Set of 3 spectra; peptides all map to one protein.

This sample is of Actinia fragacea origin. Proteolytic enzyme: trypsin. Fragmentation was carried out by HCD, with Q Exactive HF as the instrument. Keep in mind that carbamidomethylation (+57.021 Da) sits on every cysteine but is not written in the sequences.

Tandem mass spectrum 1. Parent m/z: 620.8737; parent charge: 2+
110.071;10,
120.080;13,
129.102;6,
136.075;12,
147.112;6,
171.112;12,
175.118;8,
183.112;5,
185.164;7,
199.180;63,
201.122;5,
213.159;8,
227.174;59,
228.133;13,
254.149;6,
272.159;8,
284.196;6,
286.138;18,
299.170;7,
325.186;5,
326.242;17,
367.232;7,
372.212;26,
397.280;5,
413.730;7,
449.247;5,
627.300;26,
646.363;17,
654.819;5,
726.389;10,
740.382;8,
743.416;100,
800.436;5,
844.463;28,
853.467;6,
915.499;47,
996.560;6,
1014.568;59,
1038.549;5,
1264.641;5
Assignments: y6 (743.416), a2 (199.180), y9 (1014.568), b2 (227.174), y8 (915.499), y7 (844.463), y6^2+ (372.212), y5 (646.363), b3 (326.242), VQ internal (228.133), immonium F (120.080), VA internal (171.112), y6-NH3 (726.389), y1 (175.118), IV internal (213.159), VAT internal (272.159), IV-CO internal (185.164), y7-H2O^2+ (413.730), y9-H2O (996.560), VAT-H2O internal (254.149), IVA internal (284.196), b4 (397.280), PVQ internal (325.186), y8-H2O^2+ (449.247)
Proposed sequence: IIVATPPVQFR (99%)

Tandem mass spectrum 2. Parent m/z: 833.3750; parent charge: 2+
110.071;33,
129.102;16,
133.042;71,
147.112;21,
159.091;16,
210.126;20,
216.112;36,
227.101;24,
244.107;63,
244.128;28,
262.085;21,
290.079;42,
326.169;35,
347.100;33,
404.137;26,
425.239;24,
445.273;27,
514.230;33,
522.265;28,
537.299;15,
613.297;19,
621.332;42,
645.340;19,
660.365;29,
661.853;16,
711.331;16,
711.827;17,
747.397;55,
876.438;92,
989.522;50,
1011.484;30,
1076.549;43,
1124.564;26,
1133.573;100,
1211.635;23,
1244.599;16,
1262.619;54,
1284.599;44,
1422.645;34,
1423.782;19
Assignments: y11 (1133.573), y8 (876.438), immonium C(cam) (133.042), b2 (244.107), y7 (747.397), y12 (1262.619), y9 (989.522), y10 (1076.549), CE internal (290.079), a2 (216.112), y13 (1422.645), CEG internal (347.100), y6 (660.365), y4 (445.273), b3 (404.137), CE-CO internal (262.085), y1 (147.112), y13^2+ (711.827), y1-H2O (129.102), y12-H2O (1244.599), immonium W (159.091)
Proposed sequence: GWCEGSIESSQNALK (99%)

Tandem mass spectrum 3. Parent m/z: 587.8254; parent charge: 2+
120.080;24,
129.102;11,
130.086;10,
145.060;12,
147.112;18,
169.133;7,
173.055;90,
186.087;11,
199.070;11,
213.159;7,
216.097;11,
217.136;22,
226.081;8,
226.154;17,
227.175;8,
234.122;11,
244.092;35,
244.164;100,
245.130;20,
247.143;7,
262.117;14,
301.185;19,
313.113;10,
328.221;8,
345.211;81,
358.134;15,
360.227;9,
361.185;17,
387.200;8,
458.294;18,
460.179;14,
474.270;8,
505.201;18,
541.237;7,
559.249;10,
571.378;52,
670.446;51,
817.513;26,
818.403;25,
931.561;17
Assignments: y2 (244.164), b2 (173.055), y3 (345.211), y5 (571.378), y6 (670.446), b3 (244.092), y7 (817.513), immonium F (120.080), y1 (147.112), y4 (458.294), b5 (505.201), NFV internal (361.185), y8 (931.561), y2-H2O (226.154), b4 (358.134), NF internal (262.117), a2 (145.060), a3 (216.097), y1-H2O (129.102), NF-CO internal (234.122), AN internal (186.087), y1-NH3 (130.086), FVL internal (360.227), b3-H2O (226.081), NFVL internal (474.270), LI internal (227.175), LIT internal (328.221), VL internal (213.159), FV internal (247.143)
Proposed sequence: DGANFVLITPK (99%)

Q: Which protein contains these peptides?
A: Amine oxidase (LOC116296883, A0A6P8HWT9, Actinia tenebrosa).

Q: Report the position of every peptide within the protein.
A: DGANFVLITPK (317-327), IIVATPPVQFR (335-345), GWCEGSIESSQNALK (515-529).

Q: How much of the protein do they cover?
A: 37 of 564 residues covered (7%).